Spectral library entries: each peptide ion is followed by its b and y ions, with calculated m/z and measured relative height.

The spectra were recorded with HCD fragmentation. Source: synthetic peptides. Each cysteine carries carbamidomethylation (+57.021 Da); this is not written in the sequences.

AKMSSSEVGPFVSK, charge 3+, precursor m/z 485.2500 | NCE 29
[147.113,338] y1
[200.139,110] b2
[234.145,256] y2
[289.171,322] y5++
[317.682,140] y6++
[333.213,176] y3
[361.163,31] b7++
[418.212,35] b4
[480.282,190] y4
[505.244,39] b5
[577.334,498] y5
[592.276,107] b6
[634.356,999] y6
[721.319,549] b7
[733.424,328] y7
[877.408,43] b9

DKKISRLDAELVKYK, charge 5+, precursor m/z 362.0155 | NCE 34
[147.113,999] y1
[219.639,17] y3++
[243.485,19] b6+++
[244.129,174] b2
[269.173,62] y4++
[310.176,799] y2
[319.522,132] b8+++
[325.715,73] y5++
[343.201,63] b9+++
[364.724,152] b6++
[372.224,89] b3
[386.216,92] b10+++
[390.237,17] y6++
[412.243,31] y10+++
[421.266,140] b7++
[425.755,36] y7++
[438.271,386] y3
[441.254,138] y11+++
[478.780,240] b8++
[478.949,33] y12+++
[485.308,49] b4
[514.298,427] b9++
[537.340,204] y4
[578.820,362] b10++
[635.362,20] b11++
[650.424,75] y5
[661.377,20] y11++
[1156.632,23] b10

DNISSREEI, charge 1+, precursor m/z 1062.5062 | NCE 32
[230.077,220] b2
[343.161,110] b3
[390.187,18] y3
[430.193,59] b4
[546.288,39] y4
[633.320,45] y5
[673.326,132] b6
[720.352,41] y6
[802.369,81] b7
[833.436,39] y7
[931.412,183] b8
[947.479,999] y8

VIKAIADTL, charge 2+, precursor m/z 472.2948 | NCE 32
[132.102,999] y1
[213.160,353] b2
[233.150,677] y2
[341.255,77] b3
[348.177,22] y3
[356.224,43] b7++
[406.747,39] b8++
[412.292,467] b4
[525.376,215] b5
[532.298,28] y5
[596.413,186] b6
[711.440,380] b7
[731.430,666] y7
[812.488,160] b8
[844.514,122] y8

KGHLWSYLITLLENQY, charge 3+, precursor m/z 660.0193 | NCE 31
[182.081,673] y1
[186.124,18] b2
[310.140,150] y2
[323.183,28] b3
[355.193,28] b6++
[424.183,147] y3
[436.267,149] b4
[436.724,333] b7++
[493.266,863] b8++
[549.808,416] b9++
[553.225,28] y4
[600.332,999] b10++
[622.346,122] b5
[656.874,304] b11++
[666.309,77] y5
[709.378,118] b6
[713.416,148] b12++
[777.938,96] b13++
[834.959,26] b14++
[872.441,469] b7
[898.988,96] b15++
[985.525,936] b8
[1098.609,358] b9
[1199.657,241] b10
[1312.741,147] b11

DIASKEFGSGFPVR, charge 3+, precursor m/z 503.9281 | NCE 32
[175.119,230] y1
[186.124,170] y3++
[229.118,481] b2
[258.145,26] b5++
[259.658,36] y4++
[274.187,48] y2
[288.169,14] y5++
[300.155,67] b3
[331.685,11] y6++
[371.240,965] y3
[387.187,19] b4
[518.309,123] y4
[562.298,375] y10++
[575.330,345] y5
[605.814,358] y11++
[641.333,999] y12++
[644.325,42] b6
[662.362,215] y6
[719.383,533] y7
[866.452,598] y8
[992.468,32] b10
[995.495,459] y9
[1123.589,22] y10

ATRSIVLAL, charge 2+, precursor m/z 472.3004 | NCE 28
[132.102,395] y1
[203.139,438] y2
[265.158,4] b5++
[314.692,41] b6++
[316.223,32] y3
[329.193,14] b3
[371.235,64] b7++
[406.753,21] b8++
[416.225,9] b4
[529.309,88] b5
[628.378,621] b6
[741.462,999] b7
[771.509,6] y7
[812.499,588] b8

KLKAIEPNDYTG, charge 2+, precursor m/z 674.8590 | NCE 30
[177.087,839] y2
[242.186,166] b2
[340.150,135] y3
[342.226,6] b6++
[370.281,157] b3
[390.753,26] b7++
[441.318,105] b4
[447.774,61] b8++
[455.177,10] y4
[505.287,999] b9++
[554.402,393] b5
[569.220,9] y5
[586.819,356] b10++
[637.343,256] b11++
[666.273,345] y6
[683.445,663] b6
[780.498,19] b7
[795.316,65] y7
[894.541,83] b8
[908.400,5] y8
[979.437,10] y9
[1009.568,380] b9
[1107.532,37] y10
[1172.631,188] b10
[1220.616,16] y11

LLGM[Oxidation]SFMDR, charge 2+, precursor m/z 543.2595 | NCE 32
[175.119,177] y1
[227.175,242] b2
[284.197,110] b3
[290.146,41] y2
[401.665,47] y6++
[421.186,88] y3
[430.175,17] y7++
[431.232,16] b4
[486.717,91] y8++
[568.255,103] y4
[655.287,359] y5
[802.322,87] y6
[859.344,999] y7
[972.428,158] y8

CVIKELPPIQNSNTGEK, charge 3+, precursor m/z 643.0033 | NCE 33
[147.113,318] y1
[260.106,781] b2
[333.177,217] y3
[372.210,72] b6++
[373.190,258] b3
[420.736,728] b7++
[434.225,206] y4
[469.262,347] b8++
[544.273,111] y10++
[548.267,81] y5
[592.799,643] y11++
[630.328,300] b5
[635.299,403] y6
[743.412,915] b6
[749.342,999] y7
[840.465,249] b7
[877.401,915] y8
[990.485,290] y9
[1050.602,99] b9
[1087.538,501] y10
[1184.591,194] y11

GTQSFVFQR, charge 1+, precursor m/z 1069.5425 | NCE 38
[159.076,84] b2
[175.119,999] y1
[287.135,244] b3
[303.178,222] y2
[374.167,527] b4
[450.246,265] y3
[521.235,180] b5
[549.314,186] y4
[620.304,83] b6
[696.383,162] y5
[767.372,41] b7
[783.415,115] y6
[911.473,85] y7

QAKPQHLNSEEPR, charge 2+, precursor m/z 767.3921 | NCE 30
[200.103,97] b2
[272.172,503] y2
[328.198,26] b3
[401.214,39] y3
[603.797,327] y10++
[617.289,33] y5
[667.844,390] y11++
[731.332,149] y6
[844.416,142] y7
[981.475,150] y8
[1109.533,48] y9
[1206.586,999] y10
[1262.612,43] b11
[1334.681,42] y11